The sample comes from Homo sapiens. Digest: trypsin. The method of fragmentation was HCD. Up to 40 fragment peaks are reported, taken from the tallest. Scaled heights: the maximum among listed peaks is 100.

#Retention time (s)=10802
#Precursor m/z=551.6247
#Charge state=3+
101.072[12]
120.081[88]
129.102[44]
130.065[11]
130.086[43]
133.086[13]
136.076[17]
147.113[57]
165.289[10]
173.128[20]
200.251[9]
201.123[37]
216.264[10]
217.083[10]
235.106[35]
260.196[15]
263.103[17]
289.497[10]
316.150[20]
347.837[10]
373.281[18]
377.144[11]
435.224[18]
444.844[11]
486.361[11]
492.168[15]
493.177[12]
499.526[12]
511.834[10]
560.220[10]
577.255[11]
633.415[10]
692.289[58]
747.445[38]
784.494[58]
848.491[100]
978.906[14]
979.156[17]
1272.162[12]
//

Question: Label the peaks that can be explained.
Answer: 147.113 -> y1 +K | 260.196 -> y2 +L | 373.281 -> y3 +L | 486.361 -> y4 +L | 747.445 -> y6 +NM(+15.99) | 848.491 -> y7 +T | 201.123 -> b2 +LS | 316.150 -> b3 +D | 577.255 -> b5 +FN | 692.289 -> b6 +D | 129.102 -> y1-H2O | 130.086 -> y1-NH3 | 784.494 -> y7-CH4SO | 173.128 -> a2 | 235.106 -> int DF-CO | 263.103 -> int DF | 377.144 -> int DFN | 120.081 -> immonium F

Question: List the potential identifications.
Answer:
1) LSDFNDITNM(+15.99)LLLK (99%)

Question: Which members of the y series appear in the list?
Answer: y1, y2, y3, y4, y6 and y7.

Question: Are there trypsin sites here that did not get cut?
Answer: There are none.